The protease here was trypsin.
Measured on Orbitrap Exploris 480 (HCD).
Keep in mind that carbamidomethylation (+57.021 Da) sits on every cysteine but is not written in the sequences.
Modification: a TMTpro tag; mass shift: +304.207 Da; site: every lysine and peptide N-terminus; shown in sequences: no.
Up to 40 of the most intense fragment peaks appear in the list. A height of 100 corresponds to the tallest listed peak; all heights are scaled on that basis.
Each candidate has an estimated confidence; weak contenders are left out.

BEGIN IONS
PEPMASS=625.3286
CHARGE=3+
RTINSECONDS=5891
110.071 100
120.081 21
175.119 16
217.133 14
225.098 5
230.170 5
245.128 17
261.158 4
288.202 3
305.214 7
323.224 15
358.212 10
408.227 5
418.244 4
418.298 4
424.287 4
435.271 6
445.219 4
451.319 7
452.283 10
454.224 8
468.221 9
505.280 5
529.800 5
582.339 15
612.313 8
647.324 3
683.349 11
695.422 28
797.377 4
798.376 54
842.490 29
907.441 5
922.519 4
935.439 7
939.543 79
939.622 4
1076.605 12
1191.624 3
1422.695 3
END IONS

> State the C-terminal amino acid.
Arginine [R].

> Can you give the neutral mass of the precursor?
It comes to 1872.964 Da, via (m/z − 1.00728) × 3.

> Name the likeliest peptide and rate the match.
1. FCADHPFLFFIR, near certain

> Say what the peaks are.
* 110.07 = imm. H
* 120.08 = imm. F
* 175.12 = y1
* 217.13 = internal PF-CO
* 245.13 = internal PF
* 261.16 = internal FL
* 288.20 = y2
* 305.21 = cleaved tag
* 358.21 = internal PFL
* 408.23 = internal FLF
* 418.24 = y3-NH3
* 424.29 = a1
* 435.27 = y3
* 452.28 = b1
* 468.22 = b5^2+
* 505.28 = internal PFLF
* 582.34 = y4
* 612.31 = b2
* 683.35 = b3
* 695.42 = y5
* 798.38 = b4
* 842.49 = y6
* 907.44 = a5
* 922.52 = y7-NH3
* 935.44 = b5
* 939.54 = y7
* 1076.61 = y8
* 1191.62 = y9
* 1422.70 = y11

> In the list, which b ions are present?
b1, b2, b3, b4 and b5.